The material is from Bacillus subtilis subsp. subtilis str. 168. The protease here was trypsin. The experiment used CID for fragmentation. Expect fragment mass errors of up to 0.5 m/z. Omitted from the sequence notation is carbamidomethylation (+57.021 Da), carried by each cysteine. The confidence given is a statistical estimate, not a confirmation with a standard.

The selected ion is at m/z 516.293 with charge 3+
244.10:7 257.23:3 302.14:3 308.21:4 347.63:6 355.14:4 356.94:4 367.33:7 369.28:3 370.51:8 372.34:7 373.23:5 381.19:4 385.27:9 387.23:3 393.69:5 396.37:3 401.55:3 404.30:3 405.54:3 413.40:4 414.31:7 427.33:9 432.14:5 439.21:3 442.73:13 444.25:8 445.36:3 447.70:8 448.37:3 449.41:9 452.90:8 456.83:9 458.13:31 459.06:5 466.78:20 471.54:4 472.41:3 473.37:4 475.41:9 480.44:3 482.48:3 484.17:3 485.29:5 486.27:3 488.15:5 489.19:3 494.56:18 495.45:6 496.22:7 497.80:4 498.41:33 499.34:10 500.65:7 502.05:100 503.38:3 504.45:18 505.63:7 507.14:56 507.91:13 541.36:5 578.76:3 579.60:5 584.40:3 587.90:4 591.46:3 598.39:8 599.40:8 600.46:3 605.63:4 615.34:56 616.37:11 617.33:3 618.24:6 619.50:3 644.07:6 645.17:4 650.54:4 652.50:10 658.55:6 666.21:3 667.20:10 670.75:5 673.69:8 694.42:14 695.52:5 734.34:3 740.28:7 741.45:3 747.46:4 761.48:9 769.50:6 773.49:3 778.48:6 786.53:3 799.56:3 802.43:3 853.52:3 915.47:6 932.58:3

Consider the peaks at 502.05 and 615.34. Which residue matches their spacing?
With a residue mass of 113.08, leucine or isoleucine (L/I) matches the gap of 113.29.

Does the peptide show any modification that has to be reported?
Yes, it bears carbamylation on K8.

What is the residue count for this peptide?
Length: 13 residues.

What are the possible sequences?
  TIRGLGYK[Carbamyl]LEEPK (confidence 90%)

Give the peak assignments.
244.10: y2 +PK
502.05: y4 +EE
615.34: y5 +L
786.53: y6 +K[Carbamyl]
475.41: y7^2 +Y
667.20: y11^2
541.36: b5
761.48: b7 +GY
932.58: b8 +K[Carbamyl]
652.50: b11^2 +LEE
458.13: b8-H2O^2 or b8-NH3^2
616.37: y5 isotope

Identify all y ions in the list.
y2, y4, y5, y6, y7 and y11.

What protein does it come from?
Alkaline phosphatase synthesis transcriptional regulatory protein PhoP (phoP, P13792), residues 225 to 237.

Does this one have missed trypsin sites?
Total missed: 1 (after R3).